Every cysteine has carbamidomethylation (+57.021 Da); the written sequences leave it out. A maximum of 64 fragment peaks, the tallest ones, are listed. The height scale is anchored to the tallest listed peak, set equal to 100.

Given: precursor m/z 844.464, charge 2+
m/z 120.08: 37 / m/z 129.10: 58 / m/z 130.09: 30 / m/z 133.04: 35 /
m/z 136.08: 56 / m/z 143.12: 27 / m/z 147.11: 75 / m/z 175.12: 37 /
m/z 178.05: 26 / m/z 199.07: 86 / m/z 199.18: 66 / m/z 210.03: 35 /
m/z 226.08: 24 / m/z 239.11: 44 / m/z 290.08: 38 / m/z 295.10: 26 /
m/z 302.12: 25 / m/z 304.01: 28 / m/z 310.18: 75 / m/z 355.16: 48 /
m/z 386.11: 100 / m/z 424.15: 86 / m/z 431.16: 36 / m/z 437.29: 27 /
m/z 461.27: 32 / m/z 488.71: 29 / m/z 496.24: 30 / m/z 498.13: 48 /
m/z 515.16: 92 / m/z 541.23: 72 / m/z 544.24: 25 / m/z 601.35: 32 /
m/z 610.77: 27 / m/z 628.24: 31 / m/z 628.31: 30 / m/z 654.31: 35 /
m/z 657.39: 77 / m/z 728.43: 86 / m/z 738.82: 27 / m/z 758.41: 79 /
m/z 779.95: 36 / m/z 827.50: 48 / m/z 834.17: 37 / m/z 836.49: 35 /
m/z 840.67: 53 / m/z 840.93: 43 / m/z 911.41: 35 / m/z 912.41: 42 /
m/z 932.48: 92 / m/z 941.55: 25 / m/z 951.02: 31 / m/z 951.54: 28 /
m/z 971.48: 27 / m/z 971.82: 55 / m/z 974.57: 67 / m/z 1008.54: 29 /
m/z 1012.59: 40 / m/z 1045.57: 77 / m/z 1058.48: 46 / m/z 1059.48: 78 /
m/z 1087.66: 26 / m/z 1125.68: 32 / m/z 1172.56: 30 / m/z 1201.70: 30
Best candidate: LPCTELFVAPVGVASK - 90%
Modifications: only the fixed ones | Formula: C77H126N18O22S | Bonds covered: 7 of 15 | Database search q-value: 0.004 | Species: Homo sapiens | Specificity: one end was not made by the enzyme | Residues the ladder does not order: L1-E5, P10-V11, G12-S15
Peak assignments: 120.08 is imm. F, 129.10 is y1-18, 130.09 is y1-17, 133.04 is imm. C(cam), 147.11 is y1, 461.27 is y5, 657.39 is y7, 728.43 is y8, 827.50 is y9, 974.57 is y10, 1087.66 is y11

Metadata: Sample source (organism): Homo sapiens. The digest was prepared with trypsin. Instrument used: Q Exactive HF. Fragmentation used: HCD.